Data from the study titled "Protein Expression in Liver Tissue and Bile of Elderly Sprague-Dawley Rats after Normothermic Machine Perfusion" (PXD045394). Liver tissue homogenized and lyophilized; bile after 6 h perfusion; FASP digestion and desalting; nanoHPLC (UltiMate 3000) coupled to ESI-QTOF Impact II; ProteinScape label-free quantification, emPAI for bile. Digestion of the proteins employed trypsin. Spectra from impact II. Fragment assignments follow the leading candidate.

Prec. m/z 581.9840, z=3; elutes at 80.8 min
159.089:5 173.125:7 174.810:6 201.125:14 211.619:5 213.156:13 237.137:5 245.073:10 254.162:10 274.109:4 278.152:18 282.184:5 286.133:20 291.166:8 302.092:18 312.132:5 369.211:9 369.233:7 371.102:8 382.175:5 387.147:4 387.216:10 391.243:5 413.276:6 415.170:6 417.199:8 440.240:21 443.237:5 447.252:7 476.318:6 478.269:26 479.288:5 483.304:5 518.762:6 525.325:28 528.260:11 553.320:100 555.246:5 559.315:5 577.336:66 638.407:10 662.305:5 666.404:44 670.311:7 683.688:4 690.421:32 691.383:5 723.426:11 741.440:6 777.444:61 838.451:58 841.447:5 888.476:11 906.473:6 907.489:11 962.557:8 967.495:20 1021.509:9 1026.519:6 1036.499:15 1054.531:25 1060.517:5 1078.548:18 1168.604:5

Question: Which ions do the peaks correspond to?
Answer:
y2 +MK: 278.15
y3 +L: 391.24
y4 +S: 478.27
y5 +V: 577.34
y6 +I: 690.42
y7 +S: 777.44
y9 +DE: 1021.51
y10 +G: 1078.55
b2 +RP: 254.16
b3 +W: 440.24
b4 +I: 553.32
b5 +I: 666.40
b6 +G: 723.43
b7 +D: 838.45
b8 +E: 967.50
b9 +S: 1054.53
y8-H2O: 888.48
y10-H2O: 1060.52
b2-NH3: 237.14
b3-H2O^2: 211.62
b9-H2O^2: 518.76
a4: 525.33
a5: 638.41
internal DE: 245.07
internal IVSL: 413.28
imm(W): 159.09

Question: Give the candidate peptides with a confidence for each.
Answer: RPWIIGDESIVSLMK
How sure: 99%